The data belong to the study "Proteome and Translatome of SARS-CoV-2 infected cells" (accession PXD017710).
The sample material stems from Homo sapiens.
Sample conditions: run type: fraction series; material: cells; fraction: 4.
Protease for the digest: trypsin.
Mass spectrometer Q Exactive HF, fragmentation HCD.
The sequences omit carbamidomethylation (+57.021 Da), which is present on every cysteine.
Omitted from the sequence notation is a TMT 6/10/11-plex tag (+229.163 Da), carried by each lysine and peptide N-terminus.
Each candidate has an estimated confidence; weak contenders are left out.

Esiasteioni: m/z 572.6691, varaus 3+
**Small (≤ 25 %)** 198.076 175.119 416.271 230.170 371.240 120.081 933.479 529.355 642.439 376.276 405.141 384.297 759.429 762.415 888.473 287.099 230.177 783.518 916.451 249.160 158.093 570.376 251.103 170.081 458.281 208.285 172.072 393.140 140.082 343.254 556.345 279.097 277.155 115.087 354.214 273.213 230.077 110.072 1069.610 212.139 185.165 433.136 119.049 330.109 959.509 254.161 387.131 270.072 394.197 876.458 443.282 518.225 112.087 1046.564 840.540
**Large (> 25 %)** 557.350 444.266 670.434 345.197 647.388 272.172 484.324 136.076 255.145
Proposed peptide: DVLLLGNDYIVPR
Confidence: 99%
Formula: C76[13C]4H131N18[15N]O22 | Matched intensity: 78% | Bonds covered: 12 of 12 | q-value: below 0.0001 | Precursor neutral mass: 1714.985 Da
Ion assignments: 112.087 is immonium R-NH3, 136.076 is immonium Y, 158.093 is y1-NH3+, 172.072 is int GN, 175.119 is y1+, 230.077 is int ND, 230.170 is tag ion, 249.160 is int YI-CO, 251.103 is int DY-CO, 254.161 is y2-H2O+, 255.145 is y2-NH3+, 272.172 is y2+, 277.155 is int YI, 279.097 is int DY, 287.099 is int GND, 345.197 is b1+, 354.214 is y3-NH3+, 371.240 is y3+, 393.140 is int NDY, 416.271 is a2+, 444.266 is b2+, 484.324 is y4+, 529.355 is a3+, 557.350 is b3+, 642.439 is a4+, 647.388 is y5+, 670.434 is b4+, 762.415 is y6+, 783.518 is b5+, 840.540 is b6+, 876.458 is y7+, 916.451 is y8-NH3+, 933.479 is y8+, 1046.564 is y9+, 1069.610 is b8+